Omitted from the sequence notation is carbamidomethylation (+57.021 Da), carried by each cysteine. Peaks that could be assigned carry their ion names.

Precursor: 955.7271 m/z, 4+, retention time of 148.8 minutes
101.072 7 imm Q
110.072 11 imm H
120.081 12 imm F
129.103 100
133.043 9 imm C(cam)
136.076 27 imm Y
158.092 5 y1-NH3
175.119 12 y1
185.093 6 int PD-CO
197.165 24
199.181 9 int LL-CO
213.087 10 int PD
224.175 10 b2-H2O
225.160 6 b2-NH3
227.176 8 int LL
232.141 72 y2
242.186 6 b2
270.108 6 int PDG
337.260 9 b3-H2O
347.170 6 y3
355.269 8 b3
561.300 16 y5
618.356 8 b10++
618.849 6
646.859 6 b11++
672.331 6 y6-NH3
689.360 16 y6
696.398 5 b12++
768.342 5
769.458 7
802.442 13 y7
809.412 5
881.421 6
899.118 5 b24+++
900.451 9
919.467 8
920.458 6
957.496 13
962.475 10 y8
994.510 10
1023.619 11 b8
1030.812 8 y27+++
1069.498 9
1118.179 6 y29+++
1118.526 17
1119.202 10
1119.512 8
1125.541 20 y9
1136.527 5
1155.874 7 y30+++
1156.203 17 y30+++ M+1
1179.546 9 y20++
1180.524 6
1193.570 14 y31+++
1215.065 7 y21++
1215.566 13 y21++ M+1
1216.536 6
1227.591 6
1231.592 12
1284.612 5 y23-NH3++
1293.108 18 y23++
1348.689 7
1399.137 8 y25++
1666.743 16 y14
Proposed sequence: KLLLFDRHPDGVASVSFRDPEEADYCIQTLDGR
Assignment confidence: secure, 99%
Mods: only the fixed ones; Theoretical neutral mass: 3818.8686 Da; Mass error: +2.8 ppm; Intensity explained: 63%; From protein: 17S U2 SnRNP complex component HTATSF1 (HTATSF1, O43719); Location: 303-335

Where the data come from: Taxonomy: Homo sapiens. Conditions of this sample: material: peripheral blood mononuclear cells; treatment: inflammatory stimulation plus dexamethasone; extract: nuclear proteins; method: Q Exactive LC-MS/MS. Enzyme: trypsin. Fragmentation type: HCD.